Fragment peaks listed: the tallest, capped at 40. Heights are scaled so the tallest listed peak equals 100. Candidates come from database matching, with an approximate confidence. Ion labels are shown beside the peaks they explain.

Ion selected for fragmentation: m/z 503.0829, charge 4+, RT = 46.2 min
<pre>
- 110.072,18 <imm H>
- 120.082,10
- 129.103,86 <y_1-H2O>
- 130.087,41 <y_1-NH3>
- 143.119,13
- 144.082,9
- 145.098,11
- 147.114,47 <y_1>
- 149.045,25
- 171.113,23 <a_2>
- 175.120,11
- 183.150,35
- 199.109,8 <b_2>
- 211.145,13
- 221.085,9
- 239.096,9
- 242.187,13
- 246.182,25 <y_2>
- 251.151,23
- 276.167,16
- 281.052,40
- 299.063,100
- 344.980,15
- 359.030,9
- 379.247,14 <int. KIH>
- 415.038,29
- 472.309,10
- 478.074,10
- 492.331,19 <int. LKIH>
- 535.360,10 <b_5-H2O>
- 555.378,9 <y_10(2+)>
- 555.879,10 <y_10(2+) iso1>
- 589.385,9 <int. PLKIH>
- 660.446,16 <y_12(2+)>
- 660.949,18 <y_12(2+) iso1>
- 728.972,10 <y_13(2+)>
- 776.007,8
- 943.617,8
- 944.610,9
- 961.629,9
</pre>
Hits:
#1 TPLKIHPLVRLPLATIVK [strong, 90%]
Mods: none; Calculated monoisotopic mass: 2008.2925 Da; Precursor error: +5.0 ppm; Bonds covered: 6 of 17; Precursor neutral mass: 2008.302 Da

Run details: Taxonomy: Homo sapiens. The digestion used trypsin. Which fragmentation method? HCD.